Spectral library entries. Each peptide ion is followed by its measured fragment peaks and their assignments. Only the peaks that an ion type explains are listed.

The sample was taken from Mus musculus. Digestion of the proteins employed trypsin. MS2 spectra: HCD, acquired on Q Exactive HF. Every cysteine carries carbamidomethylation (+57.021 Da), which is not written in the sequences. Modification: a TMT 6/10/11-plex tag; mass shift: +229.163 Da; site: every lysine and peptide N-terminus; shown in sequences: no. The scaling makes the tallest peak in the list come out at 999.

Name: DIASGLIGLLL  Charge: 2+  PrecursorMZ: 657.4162
143.12 39 internal GL-CO
171.11 47 internal GL
227.18 23 y2-H2O
245.19 235 y2
284.20 53 internal GLI
345.20 42 b1
430.29 21 a2
458.28 62 b2
529.32 110 b3
616.35 45 b4
655.36 48 b5-H2O
673.37 549 b5
758.46 161 a6
786.46 943 b6
871.55 27 a7
899.54 243 b7
956.56 999 b8
1041.65 53 a9
1069.65 127 b9
Chance of being right: 99%

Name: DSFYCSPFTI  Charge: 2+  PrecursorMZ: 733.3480
120.08 176 Imm-F
132.10 103 y1
133.04 96 Imm-C(cam)
136.08 436 Imm-Y
185.09 68 internal SP
215.14 118 y2-H2O
217.13 563 internal PF-CO
230.17 123 cleaved tag
233.15 450 y2
245.13 331 internal PF
249.12 163 internal FT
328.17 171 internal PFT-H2O
345.20 134 b1
346.18 319 internal PFT
362.21 121 y3-H2O
432.23 187 b2
459.26 138 y4-H2O
477.27 112 y4
551.30 158 a3
579.30 999 b3
714.37 213 a4
742.36 698 b4
874.40 363 a5
902.39 723 b5
961.43 388 a6
971.41 524 b6-H2O
989.42 958 b6
1205.55 117 a8
1233.55 91 b8
Chance of being right: 99%